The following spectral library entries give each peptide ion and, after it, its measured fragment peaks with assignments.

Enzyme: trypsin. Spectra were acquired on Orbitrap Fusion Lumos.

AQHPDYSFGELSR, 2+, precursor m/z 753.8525
101.070[1.14] Imm-Q
110.071[35.21] Imm-H
120.081[2.05] Imm-F
138.066[1.10]
156.076[1.73]
175.118[3.31] y1
178.192[1.10]
183.077[2.02] b2-NH3
200.103[2.62] b2
213.087[2.14] int(PD)
223.154[1.32]
234.134[1.42]
235.118[4.32] int(HP)
248.114[1.01]
249.098[1.60]
251.149[1.32]
276.145[1.11]
293.172[3.40]
294.119[3.60]
302.124[4.21]
319.151[16.17] b3-H2O
332.136[2.29]
337.161[23.06] b3
341.218[1.81]
375.233[3.72] y3
376.147[1.01] int(PDY)
561.302[2.88] y5
708.365[3.36] y6
795.398[6.39] y7
940.448[1.01] y8-H2O
958.461[27.47] y8
1056.472[2.27]
1073.489[12.96] y9
1152.530[4.58] y10-H2O
1170.540[100.00] y10
1271.578[2.25]
1289.587[22.00] y11-H2O
1307.599[19.54] y11
1471.665[2.17]
Match probability: 99%

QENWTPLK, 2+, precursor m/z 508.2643
101.070[6.74] a1
110.071[4.30]
129.065[4.80]
129.102[21.79] y1-H2O
130.065[16.49]
130.086[21.55] y1-NH3
147.112[49.07] y1
159.091[25.20] Imm-W
178.189[4.82]
183.149[12.95] int(PL-CO)
185.165[11.63]
195.076[11.93]
211.143[10.33] int(PL)
212.102[8.73]
213.086[11.86]
213.159[9.03]
230.112[10.54] a2
240.097[13.38] b2-H2O
241.080[13.17] b2-NH3
258.107[5.22] b2
260.197[18.92] y2
273.133[5.11] int(NW-CO)
284.101[6.34]
301.128[6.37] int(NW)
312.190[3.59] int(TPL)
321.136[6.00]
337.113[3.87]
339.239[4.81] y3-H2O
347.644[4.97]
355.122[14.26] b3-NH3
357.249[100.00] y3
414.268[5.61]
419.225[3.55]
440.287[4.01] y4-H2O
458.296[58.98] y4
490.250[5.85]
490.744[4.24]
494.199[4.51]
495.190[4.96]
496.177[11.26]
506.165[4.04]
512.217[4.14]
513.205[18.13]
540.220[6.07] b4-H2O
541.209[3.85] b4-NH3
591.271[8.00]
597.235[13.85]
607.219[4.65]
623.249[22.63]
625.221[6.06]
626.361[3.83] y5-H2O
641.266[16.13] b5-H2O
642.257[6.97] b5-NH3
644.376[15.09] y5
685.368[3.54]
690.335[7.87]
741.388[5.90] y6-NH3
758.420[27.42] y6
803.427[9.59]
823.413[4.17]
851.410[13.59] b7-H2O
887.462[6.67] y7
981.472[20.40]
997.508[90.04]
Match probability: 99%

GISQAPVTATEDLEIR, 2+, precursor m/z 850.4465
101.070[1.55] Imm-Q
105.065[1.77]
108.765[1.01]
110.071[2.14]
120.080[1.45]
129.102[1.88]
141.101[1.09]
143.118[11.12] a2
169.134[7.11] int(PV-CO)
170.092[1.24]
171.112[5.47] b2
175.118[5.24] y1
181.060[1.79]
182.595[1.11]
197.128[3.99] int(PV)
198.087[1.91] int(SQ-H2O)
199.070[1.40]
200.102[1.22] int(QA)
200.392[1.27]
215.140[1.21]
216.097[13.85] int(SQ)
242.148[2.37]
244.372[1.38]
257.160[2.34]
258.144[2.17] b3
269.124[2.80] int(SQA-H2O)
287.134[4.23] int(SQA)
288.203[8.09] y2
298.174[2.43] int(PVT)
309.120[2.84]
323.147[1.81]
325.184[1.72]
326.143[2.96]
327.132[2.70]
330.183[1.60]
344.156[2.45]
351.204[1.80]
368.193[1.78] b4-H2O
390.175[3.26]
394.204[1.42]
412.220[4.68]
422.204[2.47]
429.244[2.70] a5
440.215[4.19] b5-NH3
457.240[4.74] b5
530.328[14.39] y4
571.299[3.83]
599.294[3.99]
622.325[2.30] y11++
645.355[3.70] y5
670.325[1.53]
714.329[2.43]
774.395[2.41] y6
834.380[1.79]
875.444[9.12] y7
946.495[5.75]
947.475[5.69]
1047.528[23.71] y9
1146.591[3.95] y10
1225.649[2.81] y11-H2O
1226.630[2.14] y11-NH3
1243.647[100.00] y11
1314.683[13.76] y12
1316.708[2.32]
Match probability: 99%

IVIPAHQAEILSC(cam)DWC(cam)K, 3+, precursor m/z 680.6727
108.989[3.33]
109.778[3.24]
110.071[22.42] Imm-H
116.384[3.83]
120.081[5.83]
125.688[3.50]
129.102[9.83] y1-H2O
130.086[6.38] y1-NH3
147.112[7.89] y1
159.092[12.06] Imm-W
185.164[100.00] a2
209.103[5.53] int(AH)
213.159[78.71] b2
223.157[4.90]
266.125[11.91] int(HQ)
306.155[13.39] int(PAH)
307.140[28.81] y2
323.183[7.45]
363.097[8.17] int(SC(cam)D)
434.213[10.97] int(PAHQ)
493.221[18.84] y3
505.252[9.06] int(PAHQA)
608.245[16.05] y4
612.791[6.75]
634.290[33.35] int(PAHQAE)
719.382[6.52]
734.391[5.64]
747.381[48.90]
768.277[19.63] y5
855.312[75.88] y6
860.458[15.95]
870.500[8.16]
959.527[25.46] b9
968.394[12.85] y7
969.398[16.44]
1081.458[8.78]
1082.475[6.79]
1210.510[7.68] y9
1211.528[11.38]
1281.544[13.95] y10
1282.575[13.43]
1336.647[6.71]
1393.605[8.37]
1410.621[7.84]
1547.672[46.95]
1598.792[6.54]
1715.765[71.09]
1828.844[45.39]
Match probability: 99%